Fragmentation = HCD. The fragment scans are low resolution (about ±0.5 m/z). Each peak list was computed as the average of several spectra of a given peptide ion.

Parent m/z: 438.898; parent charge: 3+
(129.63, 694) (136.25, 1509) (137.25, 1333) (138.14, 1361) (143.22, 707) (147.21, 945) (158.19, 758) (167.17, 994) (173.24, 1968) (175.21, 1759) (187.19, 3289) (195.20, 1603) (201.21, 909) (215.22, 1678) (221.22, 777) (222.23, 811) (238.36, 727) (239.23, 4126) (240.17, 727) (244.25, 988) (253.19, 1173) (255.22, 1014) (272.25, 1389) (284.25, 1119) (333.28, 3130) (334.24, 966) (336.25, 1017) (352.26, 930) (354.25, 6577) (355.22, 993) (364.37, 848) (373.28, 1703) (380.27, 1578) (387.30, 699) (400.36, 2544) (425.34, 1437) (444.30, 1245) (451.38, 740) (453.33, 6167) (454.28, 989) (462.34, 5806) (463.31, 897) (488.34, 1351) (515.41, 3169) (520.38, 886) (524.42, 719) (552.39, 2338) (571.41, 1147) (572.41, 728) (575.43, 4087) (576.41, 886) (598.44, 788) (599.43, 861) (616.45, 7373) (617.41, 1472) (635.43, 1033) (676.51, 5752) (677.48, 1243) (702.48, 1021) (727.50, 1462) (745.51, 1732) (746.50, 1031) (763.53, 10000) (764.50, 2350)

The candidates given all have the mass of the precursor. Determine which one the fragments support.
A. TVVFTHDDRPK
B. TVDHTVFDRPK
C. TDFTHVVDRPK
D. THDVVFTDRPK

D

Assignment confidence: 0.99
Peak assignments:
y1 147.21
b2-H2O 221.22
b2 239.23
y2 244.25
b3-H2O 336.25
b3 354.25
b3 M+1 355.22
y3 400.36
a4 425.34
b4 453.33
b4 M+1 454.28
y4 515.41
b5 552.39
y5 616.45
y5 M+1 617.41
y6 763.53
y6 M+1 764.50